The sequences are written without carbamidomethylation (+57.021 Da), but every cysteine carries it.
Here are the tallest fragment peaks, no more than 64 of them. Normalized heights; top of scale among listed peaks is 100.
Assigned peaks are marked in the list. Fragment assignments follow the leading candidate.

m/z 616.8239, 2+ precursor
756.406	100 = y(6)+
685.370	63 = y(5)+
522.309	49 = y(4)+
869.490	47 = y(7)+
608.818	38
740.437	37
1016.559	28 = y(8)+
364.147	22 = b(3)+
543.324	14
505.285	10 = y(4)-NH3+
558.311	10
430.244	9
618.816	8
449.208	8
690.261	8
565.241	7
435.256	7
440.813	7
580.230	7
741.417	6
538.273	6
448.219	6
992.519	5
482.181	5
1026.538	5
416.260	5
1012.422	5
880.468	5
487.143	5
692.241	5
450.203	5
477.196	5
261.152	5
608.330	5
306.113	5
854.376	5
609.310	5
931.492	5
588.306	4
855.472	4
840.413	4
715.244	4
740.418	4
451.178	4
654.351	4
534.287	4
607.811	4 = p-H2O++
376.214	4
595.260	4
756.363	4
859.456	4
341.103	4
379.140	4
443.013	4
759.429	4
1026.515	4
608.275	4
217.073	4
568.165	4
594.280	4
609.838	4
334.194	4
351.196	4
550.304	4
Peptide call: SEFIAYPHLR
Match confidence: 0.90
Next best: -
Molecular formula: C58H85N15O15; Calculated mass: 1231.6350 Da; Mass error: -1.4 ppm; Share of listed intensity explained: 48%; Residues the ladder does not order: S1-E2, P7-R10

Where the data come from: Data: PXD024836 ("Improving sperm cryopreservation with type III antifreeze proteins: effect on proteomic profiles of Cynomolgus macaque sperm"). Conditions of this sample: organism: Macaca fascicularis; material: sperm. Protein digestion was performed with trypsin. The instrument in this experiment was timsTOF Pro.